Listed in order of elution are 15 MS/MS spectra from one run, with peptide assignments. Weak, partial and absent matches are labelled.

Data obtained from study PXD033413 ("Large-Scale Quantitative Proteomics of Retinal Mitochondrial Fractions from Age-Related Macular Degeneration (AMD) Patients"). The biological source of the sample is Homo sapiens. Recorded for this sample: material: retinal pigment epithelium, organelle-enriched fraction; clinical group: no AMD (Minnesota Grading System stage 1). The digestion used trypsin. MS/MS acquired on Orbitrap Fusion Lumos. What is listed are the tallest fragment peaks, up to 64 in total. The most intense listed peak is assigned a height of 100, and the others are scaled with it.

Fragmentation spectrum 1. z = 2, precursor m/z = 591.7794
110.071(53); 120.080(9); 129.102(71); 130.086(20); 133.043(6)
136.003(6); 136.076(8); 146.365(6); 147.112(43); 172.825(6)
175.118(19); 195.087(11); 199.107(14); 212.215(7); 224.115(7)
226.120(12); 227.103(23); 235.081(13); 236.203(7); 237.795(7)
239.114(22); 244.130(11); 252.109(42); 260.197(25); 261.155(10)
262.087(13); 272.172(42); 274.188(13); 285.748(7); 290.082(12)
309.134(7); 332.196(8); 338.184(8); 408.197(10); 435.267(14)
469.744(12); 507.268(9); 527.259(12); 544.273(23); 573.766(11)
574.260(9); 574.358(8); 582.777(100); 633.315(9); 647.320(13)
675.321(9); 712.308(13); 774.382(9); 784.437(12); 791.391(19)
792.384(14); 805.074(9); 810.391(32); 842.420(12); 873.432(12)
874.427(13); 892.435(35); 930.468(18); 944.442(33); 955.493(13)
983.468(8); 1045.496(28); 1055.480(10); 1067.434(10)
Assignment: EDKYEEEIK (confidence 0.90)
What each peak is:
582.78: precursor-H2O^2
129.10: y1-H2O
147.11: y1
810.39: y6
260.20: y2
130.09: y1-NH3
792.38: y6-H2O
647.32: y5
527.26: y8^2
469.74: y7^2
136.08: Y immonium
Likely interfering peptide: NHGVVMPDANK (2+), giving b2 252.11, y2 261.16, b4 408.20, b5 507.27, y5 544.27, y7 774.38, y9 930.47

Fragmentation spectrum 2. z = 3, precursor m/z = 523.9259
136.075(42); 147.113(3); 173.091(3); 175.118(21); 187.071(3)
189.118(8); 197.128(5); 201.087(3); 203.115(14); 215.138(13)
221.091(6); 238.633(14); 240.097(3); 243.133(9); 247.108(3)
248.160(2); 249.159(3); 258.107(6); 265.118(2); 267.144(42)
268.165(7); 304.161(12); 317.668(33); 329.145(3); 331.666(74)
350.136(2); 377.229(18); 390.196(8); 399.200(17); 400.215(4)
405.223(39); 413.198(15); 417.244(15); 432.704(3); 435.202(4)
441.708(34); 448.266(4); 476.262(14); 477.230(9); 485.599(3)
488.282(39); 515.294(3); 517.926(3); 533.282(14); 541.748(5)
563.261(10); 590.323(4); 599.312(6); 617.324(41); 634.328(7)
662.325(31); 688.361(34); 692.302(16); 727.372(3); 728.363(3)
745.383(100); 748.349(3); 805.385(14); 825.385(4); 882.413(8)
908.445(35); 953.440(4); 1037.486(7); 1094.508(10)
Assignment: M[+15.9949]EAVVNLYQEVMK (confidence 0.65) or none of these (confidence 0.35)
What each peak is:
136.08: Y immonium
317.67: y5^2
377.23: y3
399.20: y6^2
189.12: y3^2
390.20: y6-H2O^2
634.33: y5
517.93: precursor-H2O^3
147.11: y1

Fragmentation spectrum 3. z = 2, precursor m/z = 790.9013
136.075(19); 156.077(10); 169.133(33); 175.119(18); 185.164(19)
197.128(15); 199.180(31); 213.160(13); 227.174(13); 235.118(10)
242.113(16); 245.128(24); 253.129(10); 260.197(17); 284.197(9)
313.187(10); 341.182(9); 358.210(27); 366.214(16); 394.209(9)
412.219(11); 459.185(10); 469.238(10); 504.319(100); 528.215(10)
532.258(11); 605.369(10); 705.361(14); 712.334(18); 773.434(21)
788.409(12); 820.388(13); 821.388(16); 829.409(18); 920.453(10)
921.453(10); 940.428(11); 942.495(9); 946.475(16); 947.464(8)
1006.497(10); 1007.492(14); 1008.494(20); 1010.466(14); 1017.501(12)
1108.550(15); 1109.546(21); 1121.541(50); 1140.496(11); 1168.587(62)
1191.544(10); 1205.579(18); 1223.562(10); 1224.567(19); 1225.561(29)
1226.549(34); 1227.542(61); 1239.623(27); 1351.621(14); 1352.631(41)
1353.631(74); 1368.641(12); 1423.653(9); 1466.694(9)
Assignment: VLYSTAMESIQGPGK (confidence 0.90)
What each peak is:
358.21: y4
185.16: a2
136.08: Y immonium
1205.58: y12
946.48: y9
1351.62: y13-NH3
213.16: b2
1368.64: y13
1017.50: y10
469.24: y5-NH3
341.18: y4-NH3

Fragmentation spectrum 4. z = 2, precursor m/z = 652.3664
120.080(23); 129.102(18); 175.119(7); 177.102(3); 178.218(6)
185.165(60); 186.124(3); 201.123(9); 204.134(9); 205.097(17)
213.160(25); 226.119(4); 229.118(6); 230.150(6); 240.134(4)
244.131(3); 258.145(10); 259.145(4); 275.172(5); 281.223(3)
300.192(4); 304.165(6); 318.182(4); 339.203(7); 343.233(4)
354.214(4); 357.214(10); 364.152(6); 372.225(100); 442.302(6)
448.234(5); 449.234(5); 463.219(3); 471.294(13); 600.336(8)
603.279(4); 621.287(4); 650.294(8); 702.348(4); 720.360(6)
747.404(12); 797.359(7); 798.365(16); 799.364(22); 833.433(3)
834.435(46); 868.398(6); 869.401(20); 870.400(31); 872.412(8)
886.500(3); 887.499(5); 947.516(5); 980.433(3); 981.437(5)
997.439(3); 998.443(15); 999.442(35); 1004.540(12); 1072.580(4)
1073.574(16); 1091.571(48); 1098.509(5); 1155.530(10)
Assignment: VLSGISFEVPAGK (confidence 0.99)
What each peak is:
372.23: y4
185.17: a2
1091.57: y11
834.44: y8
213.16: b2
120.08: F immonium
129.10: y1-H2O
471.29: y5
747.40: y7
1004.54: y10
357.21: b4
258.15: y3-NH3
201.12: internal LS
204.13: y2
600.34: y6
339.20: b4-H2O
229.12: internal EV
364.15: internal SFE
947.52: y9
275.17: y3
354.21: y4-H2O
226.12: internal PAG
300.19: b3
463.22: internal SFEV
186.12: y2-H2O
833.43: b8
Likely interfering peptide: FGVEAFSDC[+57.0215]LR (2+), giving y1 175.12, b2 205.10, b3 304.17, y3 448.23, y5 650.29, y6 797.36, y7 868.40, y8 997.44

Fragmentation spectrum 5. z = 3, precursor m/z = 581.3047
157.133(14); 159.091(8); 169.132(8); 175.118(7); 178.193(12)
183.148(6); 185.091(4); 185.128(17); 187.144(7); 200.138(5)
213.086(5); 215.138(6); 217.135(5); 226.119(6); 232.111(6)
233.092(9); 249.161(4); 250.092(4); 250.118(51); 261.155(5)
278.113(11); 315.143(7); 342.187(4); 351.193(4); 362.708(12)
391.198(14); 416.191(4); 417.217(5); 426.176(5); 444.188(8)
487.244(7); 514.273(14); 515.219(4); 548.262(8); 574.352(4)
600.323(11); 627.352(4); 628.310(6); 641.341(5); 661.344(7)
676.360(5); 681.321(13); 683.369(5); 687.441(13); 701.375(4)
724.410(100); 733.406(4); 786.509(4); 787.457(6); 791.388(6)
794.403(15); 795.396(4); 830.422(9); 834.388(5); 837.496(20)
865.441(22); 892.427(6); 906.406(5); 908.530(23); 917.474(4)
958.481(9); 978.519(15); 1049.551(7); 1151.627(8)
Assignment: NYLAEGWALPITHTR (confidence 0.99)
What each peak is:
724.41: y6
250.12: a2
908.53: y8
837.50: y7
185.13: internal LA
157.13: internal LA-CO
514.27: y4
391.20: b3
362.71: y6^2
278.11: b2
1151.63: y10
444.19: internal AEGW
159.09: W immonium
187.14: internal IT-CO
315.14: internal GWA
175.12: y1
215.14: internal IT
676.36: y12^2
627.35: y5

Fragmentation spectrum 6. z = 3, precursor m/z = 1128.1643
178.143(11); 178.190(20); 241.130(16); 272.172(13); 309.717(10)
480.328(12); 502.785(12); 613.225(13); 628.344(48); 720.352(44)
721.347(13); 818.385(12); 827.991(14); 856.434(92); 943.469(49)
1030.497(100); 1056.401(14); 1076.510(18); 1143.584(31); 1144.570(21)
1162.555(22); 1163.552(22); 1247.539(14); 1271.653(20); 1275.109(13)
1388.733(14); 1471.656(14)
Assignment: TRPSMFPEEGDFADEDSAEQLSSPMPSATPR (confidence 0.90)
What each peak is:
1030.50: y10
856.43: y8
943.47: y9
628.34: y6
720.35: b6
1143.58: y11
1271.65: y12
241.13: b2-NH3
1247.54: b11
272.17: y2

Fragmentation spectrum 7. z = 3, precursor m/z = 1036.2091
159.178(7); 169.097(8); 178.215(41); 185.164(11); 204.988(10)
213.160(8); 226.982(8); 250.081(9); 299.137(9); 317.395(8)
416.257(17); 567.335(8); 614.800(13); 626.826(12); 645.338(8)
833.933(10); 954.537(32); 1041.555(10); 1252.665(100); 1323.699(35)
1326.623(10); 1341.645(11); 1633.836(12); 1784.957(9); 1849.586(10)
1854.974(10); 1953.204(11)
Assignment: LVQSTDGYAGHVIIETVAPNSPAAIADLQR (confidence 0.60) or none of these (confidence 0.40)
What each peak is:
1252.67: y12
1323.70: y13
954.54: y9
416.26: y3
614.80: b12^2
626.83: y12^2
185.16: a2
1041.56: y10
833.93: b16-H2O^2
1854.97: b18
299.14: internal PNS
213.16: b2
169.10: internal AP

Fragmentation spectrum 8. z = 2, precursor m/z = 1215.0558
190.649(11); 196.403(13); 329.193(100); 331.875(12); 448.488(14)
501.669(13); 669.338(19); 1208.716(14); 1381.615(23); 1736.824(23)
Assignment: LSPTMYGAQVSFFSEDAPGDPGR (confidence 0.60) or none of these (confidence 0.40)
What each peak is:
329.19: y3
1381.62: y13
669.34: y7

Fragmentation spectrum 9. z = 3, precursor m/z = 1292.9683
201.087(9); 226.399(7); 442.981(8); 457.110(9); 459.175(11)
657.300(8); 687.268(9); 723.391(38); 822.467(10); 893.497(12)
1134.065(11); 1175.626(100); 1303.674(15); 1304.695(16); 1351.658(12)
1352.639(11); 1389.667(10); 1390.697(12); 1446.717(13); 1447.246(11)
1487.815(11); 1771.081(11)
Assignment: AEEELDAEVLEVFHPTHEWQALQPGQAVPAGSHVR (confidence 0.60) or none of these (confidence 0.40)
What each peak is:
1175.63: y12
723.39: y7
1303.67: y13
893.50: y9
1351.66: b23^2
459.18: b4
1487.82: y15
822.47: y8
201.09: b2

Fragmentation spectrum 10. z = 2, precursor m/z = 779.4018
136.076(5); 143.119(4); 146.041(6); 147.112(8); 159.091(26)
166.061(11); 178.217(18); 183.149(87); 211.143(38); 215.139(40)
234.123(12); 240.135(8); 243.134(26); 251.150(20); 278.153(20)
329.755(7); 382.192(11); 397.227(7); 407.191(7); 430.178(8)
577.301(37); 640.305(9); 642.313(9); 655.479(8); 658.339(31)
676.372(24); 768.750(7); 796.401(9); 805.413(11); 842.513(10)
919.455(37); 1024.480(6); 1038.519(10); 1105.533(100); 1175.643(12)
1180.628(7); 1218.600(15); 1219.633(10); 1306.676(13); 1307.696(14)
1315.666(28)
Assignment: LEPIWNEVGLEMK (confidence 0.99)
What each peak is:
1105.53: y9
183.15: internal PI-CO
215.14: a2
211.14: internal PI
577.30: y5
919.46: y8
658.34: y11^2
1315.67: y11
243.13: b2
159.09: W immonium
676.37: y6
278.15: y2
1218.60: y10
805.41: y7
1038.52: b9
640.31: internal PIWNE
147.11: y1
407.19: y3

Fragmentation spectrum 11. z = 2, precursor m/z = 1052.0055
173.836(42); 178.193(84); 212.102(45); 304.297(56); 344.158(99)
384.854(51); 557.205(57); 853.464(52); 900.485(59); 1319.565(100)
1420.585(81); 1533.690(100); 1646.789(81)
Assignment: SANALILTYDITC[+57.0215]EESFR (confidence 0.90)
What each peak is:
1319.57: y10
1533.69: y12
344.16: b4
1646.79: y13
1420.59: y11

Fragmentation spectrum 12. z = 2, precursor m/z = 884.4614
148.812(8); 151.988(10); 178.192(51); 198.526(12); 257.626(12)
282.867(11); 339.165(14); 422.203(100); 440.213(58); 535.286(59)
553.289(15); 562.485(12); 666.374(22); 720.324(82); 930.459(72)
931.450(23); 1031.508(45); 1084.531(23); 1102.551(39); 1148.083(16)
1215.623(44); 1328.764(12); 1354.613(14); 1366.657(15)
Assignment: [-17.0265]-QQVTILATPLPEESMK (confidence 0.90)
What each peak is:
422.20: b4-H2O
720.32: y6
930.46: y8
535.29: b5-H2O
440.21: b4
1031.51: y9
1215.62: y11
1102.55: y10
1084.53: y10-H2O
666.37: b6
553.29: b5
339.17: b3

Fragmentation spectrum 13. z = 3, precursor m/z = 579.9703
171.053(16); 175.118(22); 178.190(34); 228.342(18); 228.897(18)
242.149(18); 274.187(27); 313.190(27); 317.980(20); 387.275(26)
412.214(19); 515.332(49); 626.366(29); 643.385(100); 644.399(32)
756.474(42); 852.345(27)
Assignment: FPYC[+57.0215]EATLLQQLVR (confidence 0.90)
What each peak is:
643.39: y5
515.33: y4
756.47: y6
626.37: y5-NH3
274.19: y2
387.28: y3
175.12: y1
242.15: internal LQ

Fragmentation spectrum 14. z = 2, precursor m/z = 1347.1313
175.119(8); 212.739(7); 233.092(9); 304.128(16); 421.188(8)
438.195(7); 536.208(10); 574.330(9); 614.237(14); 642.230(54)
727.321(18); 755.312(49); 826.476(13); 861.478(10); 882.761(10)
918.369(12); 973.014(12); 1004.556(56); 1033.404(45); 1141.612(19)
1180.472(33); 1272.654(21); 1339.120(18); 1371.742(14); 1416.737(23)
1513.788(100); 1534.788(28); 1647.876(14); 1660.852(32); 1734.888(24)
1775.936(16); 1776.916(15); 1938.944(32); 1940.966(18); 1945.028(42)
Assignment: NTC[+57.0215]EHIYDFPPLSEELISEMIR (confidence 0.90)
What each peak is:
1513.79: y13
642.23: b5
755.31: b6
1033.40: b8
1180.47: b9
1660.85: y14
1938.94: y16
1416.74: y12
727.32: a6
614.24: a5
918.37: b7
861.48: y7
175.12: y1

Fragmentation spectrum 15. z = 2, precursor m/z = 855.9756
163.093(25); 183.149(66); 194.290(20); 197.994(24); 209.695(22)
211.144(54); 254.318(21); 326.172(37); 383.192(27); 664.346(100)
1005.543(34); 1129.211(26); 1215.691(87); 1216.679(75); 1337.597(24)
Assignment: ADVPLPLDLLPSFWK (confidence 0.90)
What each peak is:
664.35: y5
1215.69: y10
326.17: internal PLD
1005.54: y8
383.19: b4